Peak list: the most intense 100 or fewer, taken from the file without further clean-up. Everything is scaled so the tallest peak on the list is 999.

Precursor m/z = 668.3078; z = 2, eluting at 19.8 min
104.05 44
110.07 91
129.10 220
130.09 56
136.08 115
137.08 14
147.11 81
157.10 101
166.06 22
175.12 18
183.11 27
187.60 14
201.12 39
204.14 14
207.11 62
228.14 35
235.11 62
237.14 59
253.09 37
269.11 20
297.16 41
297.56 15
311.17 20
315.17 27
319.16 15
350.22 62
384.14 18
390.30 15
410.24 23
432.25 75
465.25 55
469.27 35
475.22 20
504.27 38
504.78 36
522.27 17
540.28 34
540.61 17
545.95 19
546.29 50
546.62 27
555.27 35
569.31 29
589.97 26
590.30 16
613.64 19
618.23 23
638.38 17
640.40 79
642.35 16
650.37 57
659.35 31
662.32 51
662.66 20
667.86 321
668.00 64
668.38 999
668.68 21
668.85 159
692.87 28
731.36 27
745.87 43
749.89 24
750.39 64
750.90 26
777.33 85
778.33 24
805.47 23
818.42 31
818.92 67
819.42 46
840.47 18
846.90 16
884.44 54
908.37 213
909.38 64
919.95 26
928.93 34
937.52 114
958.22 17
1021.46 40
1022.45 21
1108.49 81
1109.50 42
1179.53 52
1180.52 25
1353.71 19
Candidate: GVASIMDEEQEK
Reliability: 0.90
Mods: none
Chemical formula: C54H90N14O23S
Theoretical neutral mass: 1334.6024 Da
Error: -1.0 ppm
Share of listed intensity explained: 25%
Bond coverage: 6 of 11
From protein: Penicillin-binding protein (C3Y92_04585, A0A4P6HHR4)
Protein positions: 770-781
Peak assignments:
147.11 y1 +K
777.33 y6
908.37 y7 +M
1021.46 y8 +I
1108.49 y9 +S
1179.53 y10 +A
157.10 b2 +GV
228.14 b3 +A
315.17 b4 +S
130.09 y1-NH3
297.16 b4-H2O
410.24 b5-H2O
129.10 a2
104.05 imm M
778.33 y6 iso1
909.38 y7 iso1
1022.45 y8 iso1
1109.50 y9 iso1

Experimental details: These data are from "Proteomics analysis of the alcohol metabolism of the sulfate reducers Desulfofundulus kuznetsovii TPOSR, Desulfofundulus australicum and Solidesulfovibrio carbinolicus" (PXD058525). Experimental condition: material: cells; genotype: wild type; treatment: electron donor: ethanol; dose: 20 mM; medium: sulfate basal medium with cobalt and vitamin B12; time: mid-exponential phase. Proteolytic enzyme: trypsin. Data were collected with HCD fragmentation on Orbitrap Exploris 480.